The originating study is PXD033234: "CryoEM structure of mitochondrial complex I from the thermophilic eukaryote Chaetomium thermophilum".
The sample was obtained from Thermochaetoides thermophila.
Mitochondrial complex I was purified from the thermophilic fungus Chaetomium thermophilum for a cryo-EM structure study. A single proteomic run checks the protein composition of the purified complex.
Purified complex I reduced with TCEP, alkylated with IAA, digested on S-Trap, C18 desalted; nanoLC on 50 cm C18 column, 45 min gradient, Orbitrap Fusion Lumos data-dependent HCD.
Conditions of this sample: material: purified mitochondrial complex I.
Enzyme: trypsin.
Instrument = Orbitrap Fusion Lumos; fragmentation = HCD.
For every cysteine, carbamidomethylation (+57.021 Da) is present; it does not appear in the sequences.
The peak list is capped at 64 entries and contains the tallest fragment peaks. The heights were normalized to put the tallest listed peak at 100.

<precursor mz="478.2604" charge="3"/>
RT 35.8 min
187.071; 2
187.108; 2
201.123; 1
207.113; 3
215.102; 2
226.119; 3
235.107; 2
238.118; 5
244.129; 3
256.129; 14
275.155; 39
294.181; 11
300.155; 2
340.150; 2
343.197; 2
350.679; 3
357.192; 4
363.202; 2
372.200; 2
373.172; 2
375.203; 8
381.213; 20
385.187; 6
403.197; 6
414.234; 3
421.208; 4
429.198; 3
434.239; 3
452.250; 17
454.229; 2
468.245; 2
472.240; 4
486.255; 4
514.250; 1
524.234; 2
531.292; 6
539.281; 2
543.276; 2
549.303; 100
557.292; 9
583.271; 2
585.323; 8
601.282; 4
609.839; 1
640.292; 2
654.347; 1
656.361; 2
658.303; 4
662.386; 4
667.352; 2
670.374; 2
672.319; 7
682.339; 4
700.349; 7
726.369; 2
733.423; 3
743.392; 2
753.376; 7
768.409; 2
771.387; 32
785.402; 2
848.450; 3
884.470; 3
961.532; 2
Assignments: 294.181 (y2 +FK), 381.213 (y3 +S), 452.250 (y4 +A), 549.303 (y5 +P), 275.155 (y5++), 662.386 (y6 +L), 733.423 (y7 +A), 848.450 (y8 +D), 961.532 (y9 +L), 609.839 (y11++ +KE), 667.352 (y12++ +D), 215.102 (b2 +VD), 343.197 (b3 +K), 472.240 (b4 +E), 585.323 (b5 +L), 700.349 (b6 +D), 350.679 (b6++), 771.387 (b7 +A), 884.470 (b8 +L), 363.202 (y3-H2O), 434.239 (y4-H2O), 531.292 (y5-H2O), 454.229 (b4-H2O), 682.339 (b6-H2O), 753.376 (b7-H2O), 187.108 (a2), 743.392 (a7), 187.071 (int. DA), 207.113 (int. SF-CO), 235.107 (int. SF), 238.118 (int. PAS-H2O), 244.129 (int. DK), 256.129 (int. PAS), 300.155 (int. LDA), 373.172 (int. DKE), 403.197 (int. PASF), 429.198 (int. ELDA), 486.255 (int. DKEL)
Call: VDKELDALPASFK (confidence 99%)
Precursor mass error: -1.1 ppm
Bonds covered: 11 of 12
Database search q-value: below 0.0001
From protein: amidase (CTHT_0059210, G0SD75)
Position in protein: 485-497
Organism: Chaetomium thermophilum
Neutral mass: 1431.759 Da
Residues whose order the peaks leave open: F12-K13